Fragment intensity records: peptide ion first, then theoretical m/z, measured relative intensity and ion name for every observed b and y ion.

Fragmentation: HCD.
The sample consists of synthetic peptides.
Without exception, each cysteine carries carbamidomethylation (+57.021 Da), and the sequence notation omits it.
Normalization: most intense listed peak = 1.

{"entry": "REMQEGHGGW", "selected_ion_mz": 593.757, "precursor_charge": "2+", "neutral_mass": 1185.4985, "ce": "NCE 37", "msms": [[982.416, 0.03, "b9"], [925.394, 0.03, "b8"], [901.362, 0.01, "y8"], [868.373, 0.11, "b7"], [731.314, 1.00, "b6"], [674.293, 0.30, "b5"], [642.263, 0.01, "y6"], [545.250, 0.15, "b4"], [513.220, 0.03, "y5"], [491.712, 0.22, "b9^2"], [463.201, 0.33, "b8^2"], [456.199, 0.07, "y4"], [434.690, 0.40, "b7^2"], [417.191, 0.08, "b3"], [366.161, 0.01, "b6^2"], [337.650, 0.02, "b5^2"], [319.140, 0.02, "y3"], [286.151, 0.04, "b2"], [262.119, 0.07, "y2"], [205.097, 0.16, "y1"]]}

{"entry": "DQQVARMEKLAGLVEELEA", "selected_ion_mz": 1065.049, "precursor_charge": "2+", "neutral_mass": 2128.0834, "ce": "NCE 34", "msms": [[1440.763, 0.30, "b13"], [1327.679, 0.13, "b12"], [1270.657, 0.34, "b11"], [1199.620, 0.40, "b10"], [1086.536, 0.46, "b9"], [1020.525, 0.37, "b18^2"], [958.441, 1.00, "b8"], [956.004, 0.35, "b17^2"], [899.462, 0.77, "b16^2"], [834.941, 0.46, "b15^2"], [829.398, 0.27, "b7"], [770.419, 0.27, "b14^2"], [720.885, 0.29, "b13^2"], [698.358, 0.51, "b6"], [664.343, 0.09, "b12^2"], [600.314, 0.26, "b10^2"], [542.257, 0.09, "b5"], [471.220, 0.37, "b4"], [372.151, 0.54, "b3"], [332.182, 0.13, "y3"], [244.093, 0.56, "b2"]]}

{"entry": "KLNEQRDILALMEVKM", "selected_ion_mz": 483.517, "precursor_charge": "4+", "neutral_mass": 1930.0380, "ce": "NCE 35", "msms": [[1181.664, 0.03, "b10"], [1110.627, 0.01, "b9"], [997.543, 0.02, "b8"], [884.458, 0.02, "b7"], [827.453, 0.01, "b14^2"], [821.426, 0.02, "y7"], [777.919, 0.01, "b13^2"], [769.432, 0.01, "b6"], [750.389, 0.03, "y6"], [713.398, 0.01, "b12^2"], [647.878, 0.23, "b11^2"], [637.305, 0.29, "y5"], [591.336, 1.00, "b10^2"], [555.817, 0.52, "b9^2"], [506.264, 0.30, "y4"], [499.275, 0.52, "b8^2"], [485.272, 0.17, "b4"], [467.759, 0.01, "y8^2"], [442.733, 0.40, "b7^2"], [440.246, 0.01, "y11^3"], [411.217, 0.01, "y7^2"], [385.219, 0.01, "b6^2"], [377.222, 0.23, "y3"], [375.698, 0.02, "y6^2"], [356.229, 0.01, "b3"], [319.156, 0.10, "y5^2"], [278.153, 0.44, "y2"], [253.636, 0.01, "y4^2"], [243.140, 0.01, "b4^2"], [242.186, 0.03, "b2"], [150.058, 0.20, "y1"]]}

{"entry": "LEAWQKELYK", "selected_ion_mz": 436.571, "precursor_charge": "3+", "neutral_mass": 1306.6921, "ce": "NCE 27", "msms": [[885.446, 0.02, "b7"], [808.456, 0.10, "y6"], [756.404, 0.02, "b6"], [680.398, 0.07, "y5"], [597.811, 0.58, "y9^2"], [533.290, 1.00, "y8^2"], [497.771, 0.14, "y7^2"], [443.227, 0.08, "b7^2"], [404.732, 0.02, "y6^2"], [314.171, 0.02, "b3"], [310.176, 0.06, "y2"], [243.134, 0.22, "b2"], [147.113, 0.14, "y1"]]}

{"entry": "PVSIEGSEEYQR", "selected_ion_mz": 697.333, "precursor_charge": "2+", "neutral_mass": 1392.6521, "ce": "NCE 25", "msms": [[1296.607, 0.09, "y11"], [1197.538, 1.00, "y10"], [1110.506, 0.20, "y9"], [997.422, 0.58, "y8"], [868.380, 0.69, "y7"], [811.358, 0.17, "y6"], [724.326, 0.09, "y5"], [670.341, 0.04, "b7"], [648.807, 0.04, "y11^2"], [599.273, 0.08, "y10^2"], [595.283, 0.18, "y4"], [583.309, 0.15, "b6"], [526.287, 0.20, "b5"], [466.241, 0.08, "y3"], [397.245, 0.13, "b4"], [303.178, 0.03, "y2"], [284.160, 0.39, "b3"], [197.128, 0.69, "b2"], [175.119, 0.15, "y1"]]}

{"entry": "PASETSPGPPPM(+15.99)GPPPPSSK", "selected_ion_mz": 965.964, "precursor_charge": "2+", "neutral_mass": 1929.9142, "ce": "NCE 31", "msms": [[1546.757, 0.08, "y16"], [1445.709, 0.15, "y15"], [1416.646, 0.03, "b15"], [1358.677, 1.00, "y14"], [1319.594, 0.05, "b14"], [1261.625, 0.22, "y13"], [1222.541, 0.09, "b13"], [1204.603, 0.46, "y12"], [1165.519, 0.05, "b12"], [1107.550, 0.23, "y11"], [1010.498, 0.17, "y10"], [921.431, 0.04, "b10"], [913.445, 0.03, "y9"], [824.378, 0.05, "b9"], [773.882, 0.02, "y16^2"], [766.409, 0.17, "y8"], [727.326, 0.16, "b8"], [723.358, 0.09, "y15^2"], [709.388, 0.36, "y7"], [679.842, 0.35, "y14^2"], [670.304, 0.07, "b7"], [631.316, 0.05, "y13^2"], [612.335, 0.35, "y6"], [602.805, 0.19, "y12^2"], [573.251, 0.44, "b6"], [554.279, 0.04, "y11^2"], [515.282, 0.40, "y5"], [486.219, 0.18, "b5"], [418.230, 0.18, "y4"], [385.172, 0.33, "b4"], [256.129, 0.24, "b3"], [234.145, 0.06, "y2"], [169.097, 0.15, "b2"], [147.113, 0.03, "y1"]]}

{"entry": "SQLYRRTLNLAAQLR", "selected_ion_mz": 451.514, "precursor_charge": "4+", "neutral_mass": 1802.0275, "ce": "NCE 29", "msms": [[758.423, 0.01, "b13^2"], [694.394, 0.04, "b12^2"], [671.420, 0.01, "y6"], [658.875, 0.17, "b11^2"], [623.357, 0.49, "b10^2"], [572.672, 0.04, "y14^3"], [566.815, 1.00, "b9^2"], [558.336, 0.13, "y5"], [529.986, 0.13, "y13^3"], [509.793, 0.03, "b8^2"], [500.301, 0.04, "y9^2"], [492.292, 0.01, "y12^3"], [487.299, 0.66, "y4"], [453.251, 0.01, "b7^2"], [416.262, 0.20, "y3"], [415.907, 0.01, "b10^3"], [402.727, 0.01, "b6^2"], [378.212, 0.04, "b9^3"], [336.214, 0.01, "y6^2"], [329.182, 0.01, "b3"], [288.203, 0.09, "y2"], [279.672, 0.01, "y5^2"], [244.153, 0.02, "y4^2"], [216.098, 0.02, "b2"], [208.634, 0.01, "y3^2"], [175.119, 0.09, "y1"]]}

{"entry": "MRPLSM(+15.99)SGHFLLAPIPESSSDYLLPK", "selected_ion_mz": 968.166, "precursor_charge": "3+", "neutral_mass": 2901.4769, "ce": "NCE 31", "msms": [[1667.876, 0.04, "b15"], [1629.873, 0.03, "y15"], [1516.789, 0.05, "y14"], [1457.739, 0.08, "b13"], [1445.752, 0.19, "y13"], [1386.702, 0.04, "b12"], [1348.699, 0.02, "y12"], [1273.625, 0.06, "b23^2"], [1273.618, 0.06, "b11"], [1235.615, 0.33, "y11"], [1217.083, 0.01, "b22^2"], [1160.534, 0.04, "b10"], [1138.563, 0.03, "y10"], [1135.551, 0.04, "b21^2"], [1013.466, 0.09, "b9"], [1009.520, 0.08, "y9"], [922.488, 0.04, "y8"], [876.407, 0.10, "b8"], [835.456, 0.05, "y7"], [834.442, 0.04, "b15^2"], [819.385, 0.02, "b7"], [777.900, 0.04, "b14^2"], [748.424, 0.01, "y6"], [732.353, 0.01, "b6"], [729.373, 0.29, "b13^2"], [693.855, 0.34, "b12^2"], [637.313, 0.84, "b11^2"], [633.397, 0.08, "y5"], [618.311, 0.16, "y11^2"], [585.318, 0.01, "b5"], [580.771, 1.00, "b10^2"], [507.236, 0.76, "b9^2"], [498.286, 0.01, "b4"], [470.334, 0.03, "y4"], [461.748, 0.02, "y8^2"], [357.250, 0.06, "y3"], [288.149, 0.08, "b2"], [244.166, 0.33, "y2"], [147.113, 0.04, "y1"]]}

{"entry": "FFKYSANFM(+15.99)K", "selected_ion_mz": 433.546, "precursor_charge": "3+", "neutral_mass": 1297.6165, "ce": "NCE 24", "msms": [[1005.483, 0.02, "b8"], [1004.487, 0.01, "y8"], [876.392, 0.38, "y7"], [858.414, 0.07, "b7"], [744.372, 0.13, "b6"], [713.329, 0.16, "y6"], [673.334, 0.15, "b5"], [626.297, 0.15, "y5"], [586.302, 0.06, "b4"], [576.281, 1.00, "y9^2"], [555.260, 0.56, "y4"], [503.245, 0.28, "b8^2"], [502.747, 0.62, "y8^2"], [441.217, 0.44, "y3"], [438.700, 0.01, "y7^2"], [429.711, 0.04, "b7^2"], [423.239, 0.02, "b3"], [372.689, 0.06, "b6^2"], [357.168, 0.01, "y6^2"], [337.171, 0.05, "b5^2"], [313.652, 0.04, "y5^2"], [295.144, 0.09, "b2"], [294.148, 0.17, "y2"], [278.133, 0.05, "y4^2"], [221.112, 0.03, "y3^2"], [147.113, 0.11, "y1"]]}